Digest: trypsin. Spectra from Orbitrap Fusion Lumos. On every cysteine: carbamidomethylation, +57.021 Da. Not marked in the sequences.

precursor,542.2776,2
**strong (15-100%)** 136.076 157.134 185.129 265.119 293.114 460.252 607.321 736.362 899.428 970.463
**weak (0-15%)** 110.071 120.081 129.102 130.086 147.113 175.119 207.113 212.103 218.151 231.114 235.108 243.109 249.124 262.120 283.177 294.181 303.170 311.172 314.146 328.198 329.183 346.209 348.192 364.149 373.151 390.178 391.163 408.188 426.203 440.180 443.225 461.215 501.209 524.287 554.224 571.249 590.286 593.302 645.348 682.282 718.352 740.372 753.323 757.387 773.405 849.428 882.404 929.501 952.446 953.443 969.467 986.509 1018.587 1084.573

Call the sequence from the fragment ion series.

The precursor has m/z 542.2776 and charge 2+, which gives a neutral mass of 1082.541 Da.

y ladder, read from the C-terminal end, beginning with water plus a proton (19.018):
y1 147.113: +128.095 = K
y2 218.151: +71.038 = A
y3 346.209: +128.058 = Q
y4 460.252: +114.043 = N
y5 607.321: +147.069 = F
y6 736.362: +129.041 = E
y7 899.428: +163.066 = Y
y8 970.463: +71.035 = A
MH+ exceeds the last y ion by 113.08, corresponding to L/I

b series, reading in from the N-terminus, initial value a proton (1.007):
b2 185.129: +184.122 = a gap that could be A + L/I
b3 348.192: +163.063 = Y

Match: LAYEFNQAK, calculated mass 1082.540 Da. The ladders do not distinguish L from I.

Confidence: 99%
Identified fragments: y1 (147.113), y2 (218.151), y3 (346.209), y4 (460.252), y5 (607.321), y6 (736.362), y7 (899.428), y8 (970.463), b2 (185.129), b3 (348.192), y1-H2O (129.102), y1-NH3 (130.086), y3-H2O (328.198), y3-NH3 (329.183), y4-NH3 (443.225), y6-H2O (718.352), y7-NH3 (882.404), y8-H2O (952.446), y8-NH3 (953.443), a2 (157.134), int AY-CO (207.113), int AY (235.108), int NQ (243.109), int FN (262.120), int YE-CO (265.119), int YE (293.114), int NQA (314.146), int AYE (364.149), int EFN-H2O (373.151), int FNQ (390.178), int EFN (391.163), int YEF (440.180), int FNQA (461.215), int YEFN (554.224), imm. F (120.081), imm. Y (136.076)